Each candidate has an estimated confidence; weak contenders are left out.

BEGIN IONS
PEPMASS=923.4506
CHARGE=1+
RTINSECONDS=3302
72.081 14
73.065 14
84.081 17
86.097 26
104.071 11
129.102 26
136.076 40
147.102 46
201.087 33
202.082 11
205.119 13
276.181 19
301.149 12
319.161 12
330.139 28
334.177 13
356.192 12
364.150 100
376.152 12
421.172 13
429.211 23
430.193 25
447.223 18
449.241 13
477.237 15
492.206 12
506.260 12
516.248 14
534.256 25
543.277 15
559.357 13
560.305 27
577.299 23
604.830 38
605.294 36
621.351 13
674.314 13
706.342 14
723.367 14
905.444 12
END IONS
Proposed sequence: AEYLGANSV, 99%
Chemical formula: C40H62N10O15
Monoisotopic mass: 922.4396 Da
Explained intensity: 71%
Bond coverage: 6 of 8
Source protein: Amidophosphoribosyltransferase (PPAT, Q06203)
Taxon: Homo sapiens
Marked peaks:
| m/z | ion |
|---|---|
| 364.15 | b3 |
| 136.08 | imm(Y) |
| 605.29 | b6 |
| 201.09 | b2 |
| 330.14 | int. GANS |
| 560.31 | y6 |
| 86.10 | imm(L/I) |
| 534.26 | b5 |
| 430.19 | y5-NH3 |
| 577.30 | a6 |
| 429.21 | y5-H2O |
| 447.22 | y5 |
| 543.28 | y6-NH3 |
| 477.24 | b4 |
| 516.25 | b5-H2O |
| 723.37 | y7 |
| 706.34 | y7-NH3 |
| 72.08 | imm(V) |
| 205.12 | y2 |
| 334.18 | int. YLG |
| 449.24 | a4 |
| 905.44 | parent-H2O |
| 319.16 | y3 |
| 356.19 | int. LGAN |
| 506.26 | a5 |
| 301.15 | y3-H2O |
| 202.08 | int. NS |

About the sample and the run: The sample was sourced from Homo sapiens. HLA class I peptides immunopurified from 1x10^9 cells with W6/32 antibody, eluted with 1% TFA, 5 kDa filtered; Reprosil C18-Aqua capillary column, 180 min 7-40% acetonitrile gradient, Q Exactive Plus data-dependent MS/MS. The sample: strain: HMy2.C1R transfected with HLA-B*40:02; material: B lymphoblastoid cells; extract: HLA class I-bound peptides (W6/32 immunoaffinity, acid elution). Measurement was carried out with no protease digestion. Fragment ions were generated by HCD.